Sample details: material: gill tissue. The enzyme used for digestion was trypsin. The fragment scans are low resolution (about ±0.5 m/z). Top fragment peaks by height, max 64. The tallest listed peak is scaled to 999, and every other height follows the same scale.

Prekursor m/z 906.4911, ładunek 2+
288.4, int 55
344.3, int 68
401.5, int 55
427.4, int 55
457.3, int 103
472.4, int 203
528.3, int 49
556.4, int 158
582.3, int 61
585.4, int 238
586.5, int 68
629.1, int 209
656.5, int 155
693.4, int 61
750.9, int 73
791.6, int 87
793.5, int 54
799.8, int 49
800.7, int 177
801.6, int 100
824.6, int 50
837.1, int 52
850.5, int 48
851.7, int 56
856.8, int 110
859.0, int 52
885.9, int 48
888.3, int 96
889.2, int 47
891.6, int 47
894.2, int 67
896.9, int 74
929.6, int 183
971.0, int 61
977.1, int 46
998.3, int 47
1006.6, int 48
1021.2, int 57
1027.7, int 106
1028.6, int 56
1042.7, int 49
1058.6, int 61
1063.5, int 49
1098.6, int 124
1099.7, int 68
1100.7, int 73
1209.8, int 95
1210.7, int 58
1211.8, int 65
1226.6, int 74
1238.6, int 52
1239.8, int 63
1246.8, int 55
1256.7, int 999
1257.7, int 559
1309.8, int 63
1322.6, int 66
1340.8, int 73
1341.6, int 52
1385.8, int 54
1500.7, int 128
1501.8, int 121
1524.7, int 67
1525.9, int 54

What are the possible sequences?
VLVDEPTEQDTIAILR - very high, 99%

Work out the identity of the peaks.
288.4 = y2+, 401.5 = y3+, 472.4 = y4+, 585.4 = y5+, 929.6 = y8+, 1058.6 = y9+, 1256.7 = y11+, 629.1 = y11++, 1385.8 = y12+, 693.4 = y12++, 1500.7 = y13+, 750.9 = y13++, 800.7 = y14++, 427.4 = b4+, 556.4 = b5+, 1340.8 = b12+, 1524.7 = b14+, 1239.8 = y11-NH3+, 791.6 = y14-H2O++, 1322.6 = b12-H2O+, 528.3 = a5+, 1098.6 = a10+, 586.5 = y5+ isotope, 1257.7 = y11+ isotope, 1341.6 = b12+ isotope, 1501.8 = y13+ isotope, 1525.9 = b14+ isotope

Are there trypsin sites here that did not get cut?
Count: 0.

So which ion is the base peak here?
It is y11+ at m/z 1256.7: the last 11 residues (PTEQDTIAILR), charge 1+.

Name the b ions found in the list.
b4, b5, b12 and b14.

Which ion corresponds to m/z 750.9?
Identity of m/z 750.9: y13++ - the last 13 residues (DEPTEQDTIAILR), charge 2+.